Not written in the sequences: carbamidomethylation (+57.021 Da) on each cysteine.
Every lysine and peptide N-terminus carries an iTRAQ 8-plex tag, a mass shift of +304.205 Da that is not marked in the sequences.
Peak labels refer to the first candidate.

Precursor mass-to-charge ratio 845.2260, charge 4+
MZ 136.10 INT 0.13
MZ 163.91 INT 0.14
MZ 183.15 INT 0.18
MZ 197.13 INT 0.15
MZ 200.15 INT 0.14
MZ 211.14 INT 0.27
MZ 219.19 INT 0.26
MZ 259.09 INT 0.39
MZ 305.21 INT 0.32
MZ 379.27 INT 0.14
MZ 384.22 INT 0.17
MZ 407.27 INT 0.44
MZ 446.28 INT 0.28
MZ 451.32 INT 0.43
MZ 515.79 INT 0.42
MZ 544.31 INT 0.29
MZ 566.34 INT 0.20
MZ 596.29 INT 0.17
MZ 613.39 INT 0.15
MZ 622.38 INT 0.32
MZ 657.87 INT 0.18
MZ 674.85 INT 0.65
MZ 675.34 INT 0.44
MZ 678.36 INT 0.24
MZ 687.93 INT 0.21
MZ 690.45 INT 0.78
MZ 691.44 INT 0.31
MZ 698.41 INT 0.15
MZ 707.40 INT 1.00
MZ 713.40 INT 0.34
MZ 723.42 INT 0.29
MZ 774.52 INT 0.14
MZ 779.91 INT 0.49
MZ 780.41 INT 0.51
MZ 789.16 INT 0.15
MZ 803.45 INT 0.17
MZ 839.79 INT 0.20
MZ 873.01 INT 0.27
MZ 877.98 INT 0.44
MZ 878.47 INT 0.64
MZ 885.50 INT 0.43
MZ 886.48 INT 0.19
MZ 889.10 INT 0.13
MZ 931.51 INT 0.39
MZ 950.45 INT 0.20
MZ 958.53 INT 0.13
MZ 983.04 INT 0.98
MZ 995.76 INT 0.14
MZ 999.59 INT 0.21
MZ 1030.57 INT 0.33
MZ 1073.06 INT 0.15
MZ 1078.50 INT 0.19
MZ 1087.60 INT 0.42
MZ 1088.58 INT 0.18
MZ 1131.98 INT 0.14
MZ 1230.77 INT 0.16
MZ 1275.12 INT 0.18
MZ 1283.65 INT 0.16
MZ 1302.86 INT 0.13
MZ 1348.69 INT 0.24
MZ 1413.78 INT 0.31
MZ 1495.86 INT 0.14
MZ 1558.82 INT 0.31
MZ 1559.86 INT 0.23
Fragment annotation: 407.27 (internal-VPIP), 451.32 (y1), 622.38 (y3), 674.85 (y9²⁺), 723.42 (y4), 779.91 (y11²⁺), 780.41 (y11²⁺+i), 803.45 (b5), 877.98 (y13²⁺), 878.47 (y13²⁺+i), 931.51 (b6), 983.04 (y15²⁺), 1030.57 (b7), 1087.60 (b8), 1348.69 (y9), 1413.78 (b11), 1558.82 (y11)
Suggested sequence: EIQAGQVGINVPIPVPLPM(ox)FSFTGNK (90%)
Molecular formula: C141[13C]14H249N37[15N]2O42S | Error: +2.1 ppm | Share of listed intensity explained: 39% | Bond coverage: 11 of 25 | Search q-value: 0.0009 | From protein: methylmalonate-semialdehyde dehydrogenase (CoA acylating) (PTTT1_LOCUS16600, A0A8J9S4K0) | Order taken from the database: E1-G5, I9-V11, P12-I13, P14-V15, P16-L17, P18-F22, G24-N25

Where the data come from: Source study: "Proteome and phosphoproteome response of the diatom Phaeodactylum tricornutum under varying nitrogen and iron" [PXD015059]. The biological material was derived from Phaeodactylum tricornutum. Recorded for this sample: material: cells. The peptides come from proteins digested with trypsin. Measurements were performed with LTQ Orbitrap Velos as the instrument.